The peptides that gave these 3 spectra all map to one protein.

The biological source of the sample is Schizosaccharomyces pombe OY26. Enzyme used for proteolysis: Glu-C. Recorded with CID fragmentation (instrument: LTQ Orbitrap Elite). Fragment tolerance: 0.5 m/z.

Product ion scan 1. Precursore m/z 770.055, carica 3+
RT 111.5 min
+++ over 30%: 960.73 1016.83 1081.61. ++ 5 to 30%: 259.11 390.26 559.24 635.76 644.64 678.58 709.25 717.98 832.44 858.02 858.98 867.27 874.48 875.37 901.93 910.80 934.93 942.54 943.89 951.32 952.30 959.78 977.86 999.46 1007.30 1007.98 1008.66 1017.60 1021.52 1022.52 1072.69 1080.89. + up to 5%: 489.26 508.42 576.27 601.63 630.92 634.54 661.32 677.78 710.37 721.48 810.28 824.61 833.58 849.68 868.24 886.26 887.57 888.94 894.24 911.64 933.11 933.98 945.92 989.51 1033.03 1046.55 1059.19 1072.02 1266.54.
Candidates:
1) ATTKMGAGNPLSSAFGQISVLEE [very strong, 99%]
Marked peaks: y2-H2O 259.11; y3 390.26; y4 489.26; y5 576.27; b14-H2O^2 or b14-NH3^2 635.76; b14^2 644.64; b7 661.32; b15^2 717.98; b9 832.44; b9+i 833.58; b18^2 867.27; y8 874.48; y8+i 875.37; b19-NH3^2 or b19-H2O^2 901.93; b19^2 910.80; b20^2 959.78; b21-NH3^2 or b21-H2O^2 1007.98; b21^2 1016.83; y9 1021.52; y9+i 1022.52; b22^2 1080.89; y12 1266.54

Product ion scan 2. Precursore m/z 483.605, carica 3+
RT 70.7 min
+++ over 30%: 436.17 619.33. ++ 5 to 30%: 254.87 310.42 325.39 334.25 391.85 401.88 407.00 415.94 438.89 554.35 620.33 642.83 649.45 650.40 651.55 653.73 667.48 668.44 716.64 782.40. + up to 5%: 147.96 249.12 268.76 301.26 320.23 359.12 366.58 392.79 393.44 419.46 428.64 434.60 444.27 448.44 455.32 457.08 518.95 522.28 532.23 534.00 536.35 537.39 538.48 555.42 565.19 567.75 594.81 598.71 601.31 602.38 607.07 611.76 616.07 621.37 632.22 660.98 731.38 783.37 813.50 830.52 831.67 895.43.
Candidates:
1) QVRAVLYPRFAE [very strong, 99%]
Marked peaks: y1 147.96; y5^2 310.42; b6-H2O^2 325.39; b6^2 334.25; y6^2 391.85; b7-H2O^2 407.00; b7^2 415.94; y7^2 448.44; b4 455.32; y4 522.28; b5-H2O 536.35; b5-NH3 537.39; b5-NH3+i 538.48; b5 554.35; b5+i 555.42; y5-H2O 601.31; y5-H2O+i 602.38; b10^2 616.07; y5 619.33; y5+i 620.33; b11-NH3^2 or b11-H2O^2 642.83; b6-H2O 649.45; b6-NH3 650.40; b11^2 651.55; y11^2 660.98; b6 667.48; b6+i 668.44; y6 782.40; y6+i 783.37; b7 830.52; b7+i 831.67; y7 895.43

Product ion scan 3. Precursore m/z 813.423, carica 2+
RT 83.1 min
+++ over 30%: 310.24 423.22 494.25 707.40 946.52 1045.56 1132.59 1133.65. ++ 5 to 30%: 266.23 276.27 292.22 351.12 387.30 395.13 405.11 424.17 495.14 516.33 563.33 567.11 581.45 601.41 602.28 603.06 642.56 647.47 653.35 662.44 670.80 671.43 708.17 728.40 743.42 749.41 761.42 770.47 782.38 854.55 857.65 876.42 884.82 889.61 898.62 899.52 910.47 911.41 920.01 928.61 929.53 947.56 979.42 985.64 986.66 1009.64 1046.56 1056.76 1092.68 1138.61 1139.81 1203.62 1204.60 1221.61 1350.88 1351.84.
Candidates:
1) [Gln->pyro-Glu]-QTPLASVGKNLEEKE [very strong, 99%]
Marked peaks: y2 276.27; b3-H2O 292.22; b3 310.24; y3 405.11; b4 423.22; b4+i 424.17; b5 494.25; b5+i 495.14; b6-H2O 563.33; y11^2 or b12-H2O^2 602.28; y5 647.47; b7-H2O 662.44; y13^2 707.40; y6 761.42; y7 889.61; y8 946.52; y8+i 947.56; b10 979.42; y9 1045.56; y9+i 1046.56; b11 1092.68; y10 1132.59; y10+i 1133.65; y11 1203.62; b12 1221.61

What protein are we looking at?
Meiotically up-regulated gene 64 protein (mug64, Q10253).

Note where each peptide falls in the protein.
QTPLASVGKNLEEKE (108-122), ATTKMGAGNPLSSAFGQISVLEE (142-164), QVRAVLYPRFAE (184-195).

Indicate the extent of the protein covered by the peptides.
They cover 50 of 286 residues (17%).